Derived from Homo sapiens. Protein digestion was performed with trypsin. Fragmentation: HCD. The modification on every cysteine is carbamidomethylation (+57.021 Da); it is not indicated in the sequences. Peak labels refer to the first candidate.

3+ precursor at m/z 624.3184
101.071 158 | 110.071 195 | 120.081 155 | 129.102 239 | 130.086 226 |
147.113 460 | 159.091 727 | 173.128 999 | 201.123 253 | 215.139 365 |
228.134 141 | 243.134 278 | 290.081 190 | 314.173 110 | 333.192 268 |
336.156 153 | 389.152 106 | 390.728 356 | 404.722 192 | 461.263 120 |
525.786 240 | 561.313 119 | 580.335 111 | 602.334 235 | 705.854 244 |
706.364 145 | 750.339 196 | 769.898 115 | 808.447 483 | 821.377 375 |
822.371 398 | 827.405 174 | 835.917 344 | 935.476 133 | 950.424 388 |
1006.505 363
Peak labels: 147.11 -> y1; 333.19 -> y2; 750.34 -> y6; 821.38 -> y7; 950.42 -> y8; 835.92 -> y14++; 201.12 -> b2; 808.45 -> b7; 404.72 -> b7++; 461.26 -> b8++; 525.79 -> b9++; 561.31 -> b10++; 705.85 -> b13++; 129.10 -> y1-H2O; 130.09 -> y1-NH3; 769.90 -> y13-H2O++; 827.41 -> y14-NH3++; 173.13 -> a2; 215.14 -> int LE-CO; 228.13 -> int LN; 243.13 -> int LE; 314.17 -> int LEA; 101.07 -> imm. Q; 110.07 -> imm. H; 159.09 -> imm. W
Potential peptides:
1) SLNIRSHLEASSDQWK: 0.99
PTMs: none | Elemental formula: C80H127N25O27 | Mass error: +0.0 ppm | Intensity explained: 76% | Backbone bonds with an ion: 8 of 15 | Protein: Dystrophin (DMD, P11532) | Protein positions: 2793-2808 | Protein's organism: Homo sapiens